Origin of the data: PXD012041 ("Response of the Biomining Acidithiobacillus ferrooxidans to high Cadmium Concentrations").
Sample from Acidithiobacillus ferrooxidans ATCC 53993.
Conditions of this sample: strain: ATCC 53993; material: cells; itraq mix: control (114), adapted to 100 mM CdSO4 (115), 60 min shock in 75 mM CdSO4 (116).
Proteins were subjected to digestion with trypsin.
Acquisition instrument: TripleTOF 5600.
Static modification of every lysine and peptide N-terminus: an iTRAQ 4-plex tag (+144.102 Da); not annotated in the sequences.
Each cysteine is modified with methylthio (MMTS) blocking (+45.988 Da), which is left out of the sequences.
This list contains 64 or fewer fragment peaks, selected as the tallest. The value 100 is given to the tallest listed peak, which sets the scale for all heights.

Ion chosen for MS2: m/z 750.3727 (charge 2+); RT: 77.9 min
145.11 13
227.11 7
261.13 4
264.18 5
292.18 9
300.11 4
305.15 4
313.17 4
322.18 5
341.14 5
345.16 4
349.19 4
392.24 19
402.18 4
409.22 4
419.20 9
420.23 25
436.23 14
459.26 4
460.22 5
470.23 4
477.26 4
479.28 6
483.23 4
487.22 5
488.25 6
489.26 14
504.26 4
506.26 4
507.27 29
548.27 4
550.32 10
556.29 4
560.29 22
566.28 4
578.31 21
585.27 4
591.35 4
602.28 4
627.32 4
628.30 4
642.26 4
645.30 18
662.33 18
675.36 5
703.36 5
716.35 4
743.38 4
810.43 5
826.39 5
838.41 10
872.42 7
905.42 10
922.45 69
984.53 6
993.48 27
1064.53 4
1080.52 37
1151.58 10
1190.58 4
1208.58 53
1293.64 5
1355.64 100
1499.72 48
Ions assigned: y2 = 322.18, y3 = 436.23, y5 = 662.33, y7 = 922.45, y8 = 993.48, y9 = 1080.52, y11 = 1208.58, b1 = 292.18, b2 = 349.19, b3 = 420.23, b4 = 507.27, b5 = 578.31, b6 = 675.36, b7 = 838.41, b9 = 1064.53, y3-NH3 = 419.20, y5-NH3 = 645.30, y7-NH3 = 905.42, y11-H2O = 1190.58, b4-H2O = 489.26, b5-H2O = 560.29, a1 = 264.18, a3 = 392.24, a4 = 479.28, a7 = 810.43, int. PE = 227.11, int. PY = 261.13, int. PYPE = 487.22, intact tag = 145.11
Proposed peptides:
1. FGASAPYPENFR (confidence 99%)
Modified residues: only the fixed ones
Calculated mass: 1498.7327 Da
Precursor error: -1.2 ppm
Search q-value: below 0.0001
Protein: Transketolase (tkt, A0A2W1K4Y9)
Residues: 648-659
Neutral mass: 1498.731 Da